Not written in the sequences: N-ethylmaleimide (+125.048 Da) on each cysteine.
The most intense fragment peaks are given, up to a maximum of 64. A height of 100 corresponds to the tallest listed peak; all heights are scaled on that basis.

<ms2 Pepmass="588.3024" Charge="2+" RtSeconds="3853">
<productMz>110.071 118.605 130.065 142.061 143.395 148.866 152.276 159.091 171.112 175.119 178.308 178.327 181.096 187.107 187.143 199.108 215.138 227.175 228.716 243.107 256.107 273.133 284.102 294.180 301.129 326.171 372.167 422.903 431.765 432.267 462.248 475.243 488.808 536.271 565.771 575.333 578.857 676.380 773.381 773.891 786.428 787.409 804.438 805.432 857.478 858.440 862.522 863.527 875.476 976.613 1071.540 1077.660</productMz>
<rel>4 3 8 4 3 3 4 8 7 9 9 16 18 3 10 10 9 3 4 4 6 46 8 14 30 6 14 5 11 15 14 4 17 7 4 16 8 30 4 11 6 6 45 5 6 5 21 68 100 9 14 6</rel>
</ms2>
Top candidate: NWAQTLGMVR
Estimated confidence: 99%
Runners-up: -
Modifications: none
Formula: C51H82N16O14S
Monoisotopic mass: 1174.5917 Da
Bond coverage: 6 of 9
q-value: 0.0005
Neutral mass: 1174.590 Da
Termini: one end was not made by the enzyme
Stretches of unproven order: N1-W2, G7-V9
Fragment annotation: Imm-W 159.091 | internal-LG 171.112 | y1 175.119 | internal-TL-CO 187.143 | internal-TL 215.138 | a2 273.133 | b2-NH3 284.102 | b2 301.129 | b3 372.167 | y4 462.248 | y5 575.333 | y6 676.380 | y7-H2O 786.428 | y7-NH3 787.409 | y7 804.438 | y8 875.476

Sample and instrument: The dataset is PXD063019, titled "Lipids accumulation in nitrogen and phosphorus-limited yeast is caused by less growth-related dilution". The study's record names Yarrowia lipolytica and Rhodotorula toruloides. Sample conditions: strain: IFO0880; material: cells; method: label-free data-dependent acquisition, Orbitrap Fusion Lumos. Cleavage enzyme: trypsin. MS2 fragmentation method: HCD.